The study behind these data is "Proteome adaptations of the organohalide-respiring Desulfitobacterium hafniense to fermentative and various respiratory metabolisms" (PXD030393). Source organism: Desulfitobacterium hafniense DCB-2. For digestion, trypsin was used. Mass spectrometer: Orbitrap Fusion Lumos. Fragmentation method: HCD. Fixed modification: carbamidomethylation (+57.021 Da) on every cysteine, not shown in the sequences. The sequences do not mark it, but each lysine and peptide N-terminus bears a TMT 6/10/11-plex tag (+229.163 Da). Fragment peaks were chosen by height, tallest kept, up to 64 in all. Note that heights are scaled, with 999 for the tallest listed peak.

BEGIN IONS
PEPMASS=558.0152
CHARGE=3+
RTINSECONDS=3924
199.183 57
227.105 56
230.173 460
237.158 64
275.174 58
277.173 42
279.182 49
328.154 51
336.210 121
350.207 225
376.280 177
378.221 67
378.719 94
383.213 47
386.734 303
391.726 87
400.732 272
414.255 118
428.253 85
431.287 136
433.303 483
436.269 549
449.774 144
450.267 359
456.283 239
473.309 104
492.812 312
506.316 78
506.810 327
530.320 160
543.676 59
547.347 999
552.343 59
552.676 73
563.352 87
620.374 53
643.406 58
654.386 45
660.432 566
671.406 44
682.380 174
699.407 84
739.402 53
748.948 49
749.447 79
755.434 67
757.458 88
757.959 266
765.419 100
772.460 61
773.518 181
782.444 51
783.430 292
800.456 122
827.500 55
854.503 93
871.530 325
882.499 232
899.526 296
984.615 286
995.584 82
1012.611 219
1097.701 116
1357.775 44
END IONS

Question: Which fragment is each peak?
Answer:
mz,ion
376.280,y1
433.303,y2
547.347,y3
660.432,y4
773.518,y5
473.309,b2
237.158,b2++
699.407,b4
350.207,b4++
800.456,b5
400.732,b5++
899.526,b6
450.267,b6++
1012.611,b7
506.810,b7++
563.352,b8++
620.374,b9++
530.320,y3-NH3
643.406,y4-NH3
456.283,b2-NH3
277.173,b3-NH3++
682.380,b4-NH3
782.444,b5-H2O
783.430,b5-NH3
391.726,b5-H2O++
882.499,b6-NH3
995.584,b7-NH3
772.460,a5
871.530,a6
984.615,a7
552.343,prec-NH3+++
227.105,PE internal
328.154,PET internal
230.173,intact tag
552.676,prec-NH3+++ iso1

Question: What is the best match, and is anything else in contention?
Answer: SRPETVIINGK [high, 99%]

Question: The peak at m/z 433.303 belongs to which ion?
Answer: m/z 433.303 is assigned as y2, that is, the last 2 residues (GK), charge 1+.

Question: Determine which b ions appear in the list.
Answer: b2, b4, b5, b6, b7, b8 and b9.

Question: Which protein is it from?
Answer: Amidohydrolase (Dhaf_1389, B8G2C7), residues 375 to 385.

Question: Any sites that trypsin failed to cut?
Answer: Zero missed sites.